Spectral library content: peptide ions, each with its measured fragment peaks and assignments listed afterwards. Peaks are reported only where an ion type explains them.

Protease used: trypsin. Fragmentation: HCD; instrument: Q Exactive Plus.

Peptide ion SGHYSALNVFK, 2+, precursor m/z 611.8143
86.097	901	L/I immonium
87.056	87	N immonium
110.071	999	H immonium
120.081	672	F immonium
129.102	701	y1-H2O
130.086	306	y1-NH3
136.075	376	Y immonium
147.112	608	y1
159.076	116	internal SA
186.123	109	internal NV-CO
195.088	61	internal GH
200.139	96	internal LN-CO
214.118	108	internal NV
228.133	117	internal LN
264.108	245	b3-H2O
273.134	92	internal HY-CO
282.118	642	b3
294.180	418	y2
301.128	99	internal HY
393.249	70	y3
417.184	97	a4
445.180	122	b4
507.294	73	y4
532.213	74	b5
539.785	188	y9(2+)
620.380	61	y5
716.331	152	b7
778.443	312	y7
830.376	335	b8
929.444	130	b9
941.505	317	y8
Confidence: 99%

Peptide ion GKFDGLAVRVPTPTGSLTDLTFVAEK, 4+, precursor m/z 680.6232
187.142	105	internal LT-CO
197.127	108	internal VP
199.106	105	internal PT
201.122	256	internal SL
215.138	168	internal LT
217.080	151	internal TD
221.127	98	internal TF-CO
229.116	92	internal DL
247.143	85	internal FV
249.121	142	internal TF
258.142	197	y2-H2O
276.153	159	y2
315.179	135	b3-H2O
330.161	122	y3-NH3
333.189	196	b3
347.190	519	y3
446.258	371	y4
448.215	320	b4
593.326	560	y5
612.345	182	b12-H2O(2+)
618.320	102	b6
621.350	584	b12(2+)
689.360	90	b7
694.372	999	y6
720.396	145	b14(2+)
739.901	88	b15-H2O(2+)
748.910	291	b15(2+)
783.420	613	b16-H2O(2+)
789.441	104	y7-H2O
792.426	658	b16(2+)
807.454	503	y7
839.961	123	b17-H2O(2+)
840.461	146	b17-NH3(2+)
848.968	196	b17(2+)
904.470	96	y8-H2O
922.481	651	y8
957.003	321	b19(2+)
1005.517	139	y9-H2O
1023.529	760	y9
1043.590	99	b10
1224.664	87	b12-NH3
1241.688	110	b12
Confidence: 99%

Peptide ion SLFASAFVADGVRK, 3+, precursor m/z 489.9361
120.081	871	F immonium
129.102	297	y1-H2O
130.086	125	y1-NH3
143.118	418	internal VA-CO
147.112	183	y1
159.076	60	internal AS
171.112	238	internal VA
173.128	999	a2
191.117	161	internal FA-CO
201.123	222	b2
212.102	52	internal ASA-H2O
219.112	145	internal FA
219.146	41	internal FV-CO
230.112	39	internal ASA
247.144	35	internal FV
288.134	82	internal FAS-H2O
306.144	143	internal FAS
377.180	48	internal FASA
459.302	219	y4
525.289	62	y10(2+)
574.329	228	y5
634.343	35	y12(2+)
645.366	437	y6
744.434	176	y7
891.501	130	y8
962.540	44	y9
1049.570	89	y10
Confidence: 99%

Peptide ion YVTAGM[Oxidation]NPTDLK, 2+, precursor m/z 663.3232
129.102	178	y1-H2O
130.086	64	y1-NH3
136.075	773	Y immonium
145.096	127	internal TA-CO
147.112	133	y1
173.091	109	internal TA
173.128	21	internal VT-CO
183.111	16	internal VT-H2O
201.122	41	internal VT
205.063	21	internal GM[Oxidation]
230.111	31	internal TAG
235.143	999	a2
242.185	16	y2-H2O
260.195	153	y2
263.138	301	b2
314.132	42	internal PTD
319.105	19	internal GM[Oxidation]N
346.174	82	b3-H2O
364.185	78	b3
375.221	41	y3
377.147	25	internal TAGM[Oxidation]
417.211	22	b4-H2O
427.216	15	internal PTDL
428.174	35	internal NPTD
446.216	15	y8(2+)
532.253	21	y10(2+)
573.322	223	y5
654.312	17	p-H2O(2+)
670.335	19	y6-NH3
687.363	113	y6
770.398	27	y7-CH4SO
827.421	164	y8-CH4SO
834.399	35	y7
891.419	257	y8
898.457	87	y9-CH4SO
962.455	133	y9
999.506	268	y10-CH4SO
1045.498	22	y10-H2O
1063.503	275	y10
Confidence: 99%

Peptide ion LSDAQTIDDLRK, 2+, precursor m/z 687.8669
101.071	217	Q immonium
129.102	804	y1-H2O
130.086	348	y1-NH3
147.112	539	y1
173.128	298	a2
201.123	315	b2
274.103	127	internal SDA
298.140	267	b3-H2O
316.149	426	b3
359.192	170	a4
387.188	184	b4
416.297	554	y3
486.259	116	y8-NH3(2+)
530.294	182	y9(2+)
531.327	259	y4
631.328	219	y11(2+)
646.351	373	y5
679.353	229	p-NH3(2+)
759.437	434	y6
860.480	999	y7
971.510	215	y8-NH3
988.537	299	y8
1059.579	187	y9
1174.601	212	y10
Confidence: 99%